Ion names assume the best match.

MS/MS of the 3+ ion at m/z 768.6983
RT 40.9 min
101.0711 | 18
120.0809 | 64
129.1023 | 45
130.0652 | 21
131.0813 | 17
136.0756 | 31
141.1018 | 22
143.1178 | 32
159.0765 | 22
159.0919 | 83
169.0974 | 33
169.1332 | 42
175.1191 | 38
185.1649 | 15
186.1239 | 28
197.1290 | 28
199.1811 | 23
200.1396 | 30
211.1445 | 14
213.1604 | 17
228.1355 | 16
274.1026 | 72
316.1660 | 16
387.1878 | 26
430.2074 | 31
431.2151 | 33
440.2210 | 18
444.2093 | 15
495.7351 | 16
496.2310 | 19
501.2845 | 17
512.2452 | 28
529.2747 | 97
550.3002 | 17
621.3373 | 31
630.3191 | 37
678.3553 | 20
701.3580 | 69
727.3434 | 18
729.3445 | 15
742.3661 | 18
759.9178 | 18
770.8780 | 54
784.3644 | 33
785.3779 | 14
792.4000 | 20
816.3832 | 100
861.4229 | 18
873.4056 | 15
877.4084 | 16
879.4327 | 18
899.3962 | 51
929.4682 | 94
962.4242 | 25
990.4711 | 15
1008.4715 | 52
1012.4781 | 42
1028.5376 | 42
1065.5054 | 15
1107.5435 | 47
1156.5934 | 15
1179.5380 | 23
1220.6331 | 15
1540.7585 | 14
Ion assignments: y1 +R at 175.1191; y4 +PQE at 529.2747; y5 +T at 630.3191; y6 +A at 701.3580; y7 +D at 816.3832; y8 +L at 929.4682; y9 +V at 1028.5376; y10 +Q at 1156.5934; b1 +[Carbamidomethyl]-T at 159.0765; b2 +D at 274.1026; b3 +L at 387.1878; b4 +G at 444.2093; b9 at 962.4242; y4-NH3 at 512.2452; a1 at 131.0813; internal VL-CO at 185.1649; internal QV-CO at 200.1396; internal VL at 213.1604; internal QV at 228.1355; imm(Q) at 101.0711; imm(Y) at 136.0756; imm(W) at 159.0919
Best hit: [Carbamidomethyl]-TDLGPSYNGWQVLDATPQER (favoured) or TD[Carbamidomethyl]LGPSYNGWQVLDATPQER (outside chance)
From protein: protein-glutamine gamma-glutamyltransferase (TGM3, F6YMM5); Protein positions: 342-361

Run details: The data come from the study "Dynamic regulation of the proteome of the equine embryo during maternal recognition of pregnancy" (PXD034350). Organism of origin: Equus caballus. Conditions of this sample: material: embryo (conceptus). Digestion was done with trypsin. MS instrument: Q Exactive HF | fragmentation: HCD.